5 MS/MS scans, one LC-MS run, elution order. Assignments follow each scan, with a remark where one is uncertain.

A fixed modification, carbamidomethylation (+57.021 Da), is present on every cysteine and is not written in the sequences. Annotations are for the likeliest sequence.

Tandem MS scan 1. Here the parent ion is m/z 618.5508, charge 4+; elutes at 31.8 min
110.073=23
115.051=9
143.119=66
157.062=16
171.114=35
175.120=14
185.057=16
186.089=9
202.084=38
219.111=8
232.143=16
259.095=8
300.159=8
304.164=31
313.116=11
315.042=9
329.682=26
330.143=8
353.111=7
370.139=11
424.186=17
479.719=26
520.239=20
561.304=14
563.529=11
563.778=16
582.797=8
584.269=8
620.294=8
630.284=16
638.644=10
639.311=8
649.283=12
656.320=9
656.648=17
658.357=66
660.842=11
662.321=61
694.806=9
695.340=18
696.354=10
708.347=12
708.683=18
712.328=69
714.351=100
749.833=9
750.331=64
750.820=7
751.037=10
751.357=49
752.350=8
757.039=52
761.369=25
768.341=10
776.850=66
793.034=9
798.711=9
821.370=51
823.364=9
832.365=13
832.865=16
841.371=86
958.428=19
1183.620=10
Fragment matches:
110.073: imm H
175.120: y1
304.164: y2
479.719: y8^2
520.239: y4
630.284: y11^2
649.283: y5
694.806: y12^2
750.331: y6
750.820: y13-NH3^2
821.370: y7
823.364: y14^2
958.428: y8
First choice: ISEINRLQQ[Deamidated]EATEHATESEER
Match probability: 35%
Competing matches: ISEIN[Deamidated]RLQQEATEHATESEER (prob. 30%); ISEINRLQ[Deamidated]QEATEHATESEER (prob. 30%)
Precursor neutral mass: 2470.174 Da

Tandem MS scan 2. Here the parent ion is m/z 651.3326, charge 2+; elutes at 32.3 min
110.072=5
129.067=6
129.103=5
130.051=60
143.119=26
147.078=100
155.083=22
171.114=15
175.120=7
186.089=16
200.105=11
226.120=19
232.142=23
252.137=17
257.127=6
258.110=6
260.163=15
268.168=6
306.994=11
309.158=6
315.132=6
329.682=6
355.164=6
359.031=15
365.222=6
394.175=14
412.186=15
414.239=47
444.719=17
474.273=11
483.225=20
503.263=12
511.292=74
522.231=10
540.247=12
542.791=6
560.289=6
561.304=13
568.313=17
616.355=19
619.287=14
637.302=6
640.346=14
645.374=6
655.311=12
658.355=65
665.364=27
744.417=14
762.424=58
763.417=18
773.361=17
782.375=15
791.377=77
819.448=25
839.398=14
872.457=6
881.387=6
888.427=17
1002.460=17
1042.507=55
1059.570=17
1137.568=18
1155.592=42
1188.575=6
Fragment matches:
129.067: y1-H2O
130.051: y1-NH3
143.119: internal GL-CO
147.078: y1
155.083: b2
171.114: internal GL
226.120: b3
252.137: internal GPP
258.110: internal AGE
260.163: y2
268.168: internal PGL
309.158: internal GPPG
315.132: internal GEAG
355.164: internal PAGE
365.222: internal PPGL
394.175: b5-H2O
412.186: b5
414.239: y4
483.225: b6
503.263: internal PPGPPG
511.292: y5
522.231: b7-H2O
540.247: b7
568.313: y6
619.287: b8-H2O
637.302: b8
665.364: y7
762.424: y8
773.361: b10-H2O
791.377: b10
819.448: y9
888.427: b11
1042.507: b13
1137.568: b14-H2O
1155.592: b14
First choice: GPAGEAGPPGPPGLQ
Match probability: 99%
Modifications: none; Explained intensity: 70%; Precursor neutral mass: 1300.651 Da

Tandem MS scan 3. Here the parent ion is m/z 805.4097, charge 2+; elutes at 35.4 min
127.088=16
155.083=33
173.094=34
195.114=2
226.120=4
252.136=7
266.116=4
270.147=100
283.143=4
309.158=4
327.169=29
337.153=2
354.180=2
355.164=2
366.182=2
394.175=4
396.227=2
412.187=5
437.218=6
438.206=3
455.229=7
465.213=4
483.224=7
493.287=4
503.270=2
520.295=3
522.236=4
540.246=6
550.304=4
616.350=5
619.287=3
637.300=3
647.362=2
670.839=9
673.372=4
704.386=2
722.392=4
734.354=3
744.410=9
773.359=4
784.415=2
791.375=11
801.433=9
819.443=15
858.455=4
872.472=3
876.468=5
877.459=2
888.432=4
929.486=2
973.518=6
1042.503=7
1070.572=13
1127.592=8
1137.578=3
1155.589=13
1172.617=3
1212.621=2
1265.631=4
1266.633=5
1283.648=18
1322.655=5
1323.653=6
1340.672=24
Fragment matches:
127.088: a2
155.083: b2
173.094: y2
195.114: internal PP
226.120: b3
252.136: y3-H2O
270.147: y3
283.143: b4
309.158: y4-H2O
327.169: y4
355.164: internal PAGE
394.175: b5-H2O
396.227: internal PGLQ
412.187: b5
438.206: y5-NH3
455.229: y5
465.213: b6-H2O
483.224: b6
522.236: b7-H2O
540.246: b7
550.304: internal PPGLQG
619.287: b8-H2O
637.300: b8
722.392: y8
734.354: b9
773.359: b10-H2O
791.375: b10
819.443: y9
876.468: y10
888.432: b11
973.518: y11
1042.503: b13
1070.572: y12
1127.592: y13
1137.578: b14-H2O
1155.589: b14
1265.631: b15-H2O
1266.633: b15-NH3
1283.648: b15
1322.655: b16-H2O
1323.653: b16-NH3
1340.672: b16
First choice: GPAGEAGPPGPPGLQGPPG
Match probability: 99%
Modifications: none; Explained intensity: 84%; Precursor neutral mass: 1608.805 Da

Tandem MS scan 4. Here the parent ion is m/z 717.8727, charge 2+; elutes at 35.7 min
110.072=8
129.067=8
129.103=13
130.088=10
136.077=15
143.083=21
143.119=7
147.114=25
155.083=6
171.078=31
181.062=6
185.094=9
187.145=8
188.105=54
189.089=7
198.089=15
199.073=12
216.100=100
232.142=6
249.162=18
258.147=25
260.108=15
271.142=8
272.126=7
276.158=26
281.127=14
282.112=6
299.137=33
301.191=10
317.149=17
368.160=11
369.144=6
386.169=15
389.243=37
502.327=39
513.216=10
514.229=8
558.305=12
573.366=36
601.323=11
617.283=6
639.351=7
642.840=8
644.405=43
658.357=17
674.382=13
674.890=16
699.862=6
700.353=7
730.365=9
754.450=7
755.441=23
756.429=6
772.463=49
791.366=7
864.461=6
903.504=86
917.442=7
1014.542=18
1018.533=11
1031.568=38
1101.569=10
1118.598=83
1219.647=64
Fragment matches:
129.103: y1-H2O
130.088: y1-NH3
143.083: internal AA
147.114: y1
171.078: internal TS-H2O
188.105: a2
189.089: internal TS
198.089: b2-H2O
199.073: b2-NH3
216.100: b2
258.147: y2-H2O
260.108: internal QM
271.142: internal QAA
276.158: y2
299.137: b3-H2O
317.149: b3
386.169: b4-H2O
389.243: y3
502.327: y4
514.229: b5-H2O
573.366: y5
601.323: y11-H2O^2
644.405: y6
754.450: y7-H2O
755.441: y7-NH3
772.463: y7
903.504: y8
1014.542: y9-NH3
1031.568: y9
1101.569: y10-NH3
1118.598: y10
1219.647: y11
First choice: NTTSQMQAALLEK
Match probability: 99%
Modifications: none; Explained intensity: 77%; Precursor neutral mass: 1433.731 Da

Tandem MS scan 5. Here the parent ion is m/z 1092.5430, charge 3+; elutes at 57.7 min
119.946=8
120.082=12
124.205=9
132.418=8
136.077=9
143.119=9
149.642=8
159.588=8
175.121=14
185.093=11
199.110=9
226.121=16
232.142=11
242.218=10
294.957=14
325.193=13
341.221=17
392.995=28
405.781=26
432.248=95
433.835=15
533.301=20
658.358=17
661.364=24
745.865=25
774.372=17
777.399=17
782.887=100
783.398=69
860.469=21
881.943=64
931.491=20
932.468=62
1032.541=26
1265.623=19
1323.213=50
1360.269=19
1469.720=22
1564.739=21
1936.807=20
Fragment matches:
120.082: imm F
159.588: y3-NH3^2
185.093: internal SP
199.110: internal TP
432.248: y4
533.301: y5
661.364: y7
774.372: y16-NH3^2
782.887: y16^2
860.469: y9
881.943: y18^2
931.491: y10
932.468: y19^2
1032.541: y11
First choice: SFSPSGTGFNFGIITPTPSSNFTAAQGATPSTK
Match probability: 90%
Modifications: none; Explained intensity: 50%; Precursor neutral mass: 3274.607 Da

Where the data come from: Biological source: Homo sapiens. Fragmentation = HCD.